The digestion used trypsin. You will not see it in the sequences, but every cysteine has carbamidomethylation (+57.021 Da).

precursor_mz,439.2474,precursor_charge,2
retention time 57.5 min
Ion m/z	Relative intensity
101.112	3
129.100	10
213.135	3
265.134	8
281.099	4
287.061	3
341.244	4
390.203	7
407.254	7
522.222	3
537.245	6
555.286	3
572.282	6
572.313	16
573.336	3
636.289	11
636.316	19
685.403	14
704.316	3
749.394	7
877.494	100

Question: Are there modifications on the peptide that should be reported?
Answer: The answer is yes: oxidation on M4.

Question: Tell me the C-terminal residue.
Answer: Residue: arginine (R).

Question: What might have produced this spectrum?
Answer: KIVM[+15.9949]GSAR
Match probability: 0.99

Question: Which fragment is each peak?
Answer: {"parent": 877.494, "y6": 636.316, "y6-64": 572.313, "y7-64": 685.403, "y7": 749.394, "y4": 390.203, "y5": 537.245}

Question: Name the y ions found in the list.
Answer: y4, y5, y6 and y7.

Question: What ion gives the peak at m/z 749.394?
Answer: The signal at m/z 749.394 is annotated y7: the last 7 residues (IVMGSAR), charge 1+.

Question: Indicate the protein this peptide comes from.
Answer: Large ribosomal subunit protein uL11 (rplK, P66052, Helicobacter pylori), residues 126 to 133.